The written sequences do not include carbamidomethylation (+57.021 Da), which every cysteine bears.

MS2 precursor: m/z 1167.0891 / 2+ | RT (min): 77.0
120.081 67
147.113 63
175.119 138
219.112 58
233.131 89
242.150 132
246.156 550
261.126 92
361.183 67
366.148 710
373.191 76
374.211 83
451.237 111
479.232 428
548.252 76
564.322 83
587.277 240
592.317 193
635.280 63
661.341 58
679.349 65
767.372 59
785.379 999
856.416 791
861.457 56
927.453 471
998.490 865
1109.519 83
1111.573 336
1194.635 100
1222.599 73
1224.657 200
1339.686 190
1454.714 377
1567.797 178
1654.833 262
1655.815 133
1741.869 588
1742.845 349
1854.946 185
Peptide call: AFM[Oxidation]IISSLDDLLAAAPTPEDAR (confidence 99%)
Theoretical neutral mass: 2332.1621 Da
Bonds covered: 18 of 21
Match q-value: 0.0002
Order taken from the database: A1-F2, P16-T17, P18-E19
Peaks accounted for: 120.081 (Imm-F) | 175.119 (y1) | 219.112 (b2) | 233.131 (M[Oxidation]I-CO internal) | 246.156 (y2) | 261.126 (M[Oxidation]I internal) | 361.183 (y3) | 366.148 (b3) | 374.211 (M[Oxidation]II internal) | 451.237 (a4) | 479.232 (b4) | 564.322 (a5) | 587.277 (y5) | 592.317 (b5) | 661.341 (b6-H2O) | 679.349 (b6) | 767.372 (y7-H2O) | 785.379 (y7) | 856.416 (y8) | 861.457 (b8-H2O) | 927.453 (y9) | 998.490 (y10) | 1109.519 (b10) | 1111.573 (y11) | 1222.599 (b11) | 1224.657 (y12) | 1339.686 (y13) | 1454.714 (y14) | 1567.797 (y15) | 1654.833 (y16) | 1741.869 (y17) | 1854.946 (y18)

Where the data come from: Recorded for this sample: organism: Metallosphaera javensis and Candidatus Micrarchaeota ARM-1; material: whole cells; treatment: co-culture with symbiont ARM-1. Protein digestion was performed with trypsin. Note that the data were acquired on Orbitrap Exploris 480 with HCD fragmentation.